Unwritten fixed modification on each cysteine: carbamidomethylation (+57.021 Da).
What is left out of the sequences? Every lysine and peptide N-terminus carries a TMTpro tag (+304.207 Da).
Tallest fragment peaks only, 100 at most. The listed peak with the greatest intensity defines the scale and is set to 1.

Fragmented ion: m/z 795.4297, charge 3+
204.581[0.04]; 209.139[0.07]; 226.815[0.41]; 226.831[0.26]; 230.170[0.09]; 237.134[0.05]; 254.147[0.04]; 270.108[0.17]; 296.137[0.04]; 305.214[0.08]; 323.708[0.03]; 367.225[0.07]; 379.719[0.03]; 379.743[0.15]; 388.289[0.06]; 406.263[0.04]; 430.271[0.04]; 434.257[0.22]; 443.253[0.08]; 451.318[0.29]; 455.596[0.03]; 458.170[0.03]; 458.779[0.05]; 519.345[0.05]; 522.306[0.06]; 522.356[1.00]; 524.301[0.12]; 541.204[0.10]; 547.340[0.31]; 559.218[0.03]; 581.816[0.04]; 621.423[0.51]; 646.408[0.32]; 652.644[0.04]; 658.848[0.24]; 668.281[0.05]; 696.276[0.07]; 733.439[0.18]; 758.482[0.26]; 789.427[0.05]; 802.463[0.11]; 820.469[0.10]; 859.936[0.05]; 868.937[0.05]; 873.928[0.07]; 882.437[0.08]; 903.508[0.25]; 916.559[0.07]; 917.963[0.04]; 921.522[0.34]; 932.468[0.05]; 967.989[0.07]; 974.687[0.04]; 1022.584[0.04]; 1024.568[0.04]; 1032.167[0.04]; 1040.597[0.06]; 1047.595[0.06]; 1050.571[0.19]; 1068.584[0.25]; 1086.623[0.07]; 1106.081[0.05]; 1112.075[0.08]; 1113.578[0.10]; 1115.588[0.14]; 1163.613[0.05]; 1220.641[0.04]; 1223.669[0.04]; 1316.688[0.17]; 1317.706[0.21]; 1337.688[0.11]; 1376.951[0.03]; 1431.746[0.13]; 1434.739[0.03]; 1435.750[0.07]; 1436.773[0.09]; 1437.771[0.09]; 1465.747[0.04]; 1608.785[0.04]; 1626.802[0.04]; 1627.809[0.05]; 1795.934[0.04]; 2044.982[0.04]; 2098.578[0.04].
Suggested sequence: EIVSSTFPGDMGTHVAK, 99%
Modified residues: only the fixed ones
Elemental formula: C93[13C]14H172N22[15N]4O32S
Theoretical neutral mass: 2383.2703 Da
Backbone bonds with an ion: 15 of 16
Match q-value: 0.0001
Organism: Bdellovibrio bacteriovorus
Explained peaks:
451.32 → y_1
522.36 → y_2
621.42 → y_3
758.48 → y_4
379.74 → y_4 2+
430.27 → y_5 2+
916.56 → y_6
458.78 → y_6 2+
1047.60 → y_7
524.30 → y_7 2+
581.82 → y_8 2+
1316.69 → y_10
658.85 → y_10 2+
434.26 → b_1
547.34 → b_2
646.41 → b_3
733.44 → b_4
820.47 → b_5
921.52 → b_6
1068.58 → b_7
1337.69 → b_10
1626.80 → b_13
882.44 → b_14 2+
802.46 → b_5-H2O
903.51 → b_6-H2O
1050.57 → b_7-H2O
1608.79 → b_13-H2O
406.26 → a_1
519.35 → a_2
1040.60 → a_7
789.43 → prec-H2O 3+
209.14 → int HV-CO
237.13 → int HV
270.11 → int PGD
296.14 → int GTH
458.17 → int PGDMG
559.22 → int PGDMGT
305.21 → tag ion
1627.81 → b_13 M+1

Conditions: In terms of species, the sample is from Bdellovibrio bacteriovorus HD100. Sample conditions: strain: HD100 and K-12 MG1655; material: cell pellet; genotype: wild type; medium: Ca/HEPES buffer. The digest was prepared with trypsin. Instrument | Orbitrap Fusion Lumos.